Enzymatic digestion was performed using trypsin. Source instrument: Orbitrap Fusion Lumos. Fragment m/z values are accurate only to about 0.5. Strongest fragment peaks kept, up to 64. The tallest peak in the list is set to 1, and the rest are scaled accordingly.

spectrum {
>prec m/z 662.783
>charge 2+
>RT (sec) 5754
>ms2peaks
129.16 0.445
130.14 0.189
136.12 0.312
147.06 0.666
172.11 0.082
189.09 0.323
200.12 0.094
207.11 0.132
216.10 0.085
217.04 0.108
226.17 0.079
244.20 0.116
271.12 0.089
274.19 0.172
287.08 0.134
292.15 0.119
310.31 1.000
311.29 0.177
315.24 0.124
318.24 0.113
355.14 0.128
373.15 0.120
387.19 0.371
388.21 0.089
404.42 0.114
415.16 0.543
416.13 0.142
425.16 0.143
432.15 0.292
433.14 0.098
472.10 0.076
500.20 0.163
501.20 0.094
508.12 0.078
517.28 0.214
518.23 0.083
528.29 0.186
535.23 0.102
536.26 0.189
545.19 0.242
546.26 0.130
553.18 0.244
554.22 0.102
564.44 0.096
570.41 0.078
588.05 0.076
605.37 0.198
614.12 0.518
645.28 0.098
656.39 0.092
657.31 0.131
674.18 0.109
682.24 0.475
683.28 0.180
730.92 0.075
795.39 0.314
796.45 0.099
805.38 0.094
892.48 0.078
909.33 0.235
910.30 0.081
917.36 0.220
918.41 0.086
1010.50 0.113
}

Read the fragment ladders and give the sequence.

The neutral mass is 1323.551 Da for the 2+ precursor at m/z 662.783.

y ions: C-terminus first, starting mass water plus a proton (19.018):
y1 147.06: +128.04 = K/Q
y2 310.31: +163.25 = Y
y3 425.16: +114.85 = D
y4 553.18: +128.02 = K/Q
y5 682.24: +129.06 = E
y6 795.39: +113.15 = L/I
y7 909.33: +113.94 = N
y8 1010.50: +101.17 = T
MH+ exceeds the last y ion by 314.06, corresponding to tentatively K/Q + W, order unknown

Partial sequence: <314.06>TNLE(K/Q)DY(K/Q). Each L may be isoleucine.

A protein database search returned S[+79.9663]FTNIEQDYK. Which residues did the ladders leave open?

314.06 Da is S[+79.9663]F, whose residues add up to 314.067.
The whole peptide comes to 1323.538 Da, against 1323.551 measured.

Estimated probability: 0.99
Fragment annotation: 136.12 [imm(Y)] | 147.06 [y1] | 217.04 [b2-H3PO4] | 287.08 [a2] | 292.15 [y2-H2O] | 310.31 [y2] | 425.16 [y3] | 432.15 [b4-H3PO4] | 433.14 [b4-H3PO4 13C] | 535.23 [y4-H2O] | 545.19 [b5-H3PO4] | 553.18 [y4] | 554.22 [y4 13C] | 570.41 [y9-H2O²⁺] | 614.12 [prec-H3PO4²⁺] | 674.18 [b6-H3PO4] | 682.24 [y5] | 683.28 [y5 13C] | 795.39 [y6] | 796.45 [y6 13C] | 892.48 [y7-NH3] | 909.33 [y7] | 910.30 [y7 13C] | 917.36 [b8-H3PO4] | 918.41 [b8-H3PO4 13C] | 1010.50 [y8]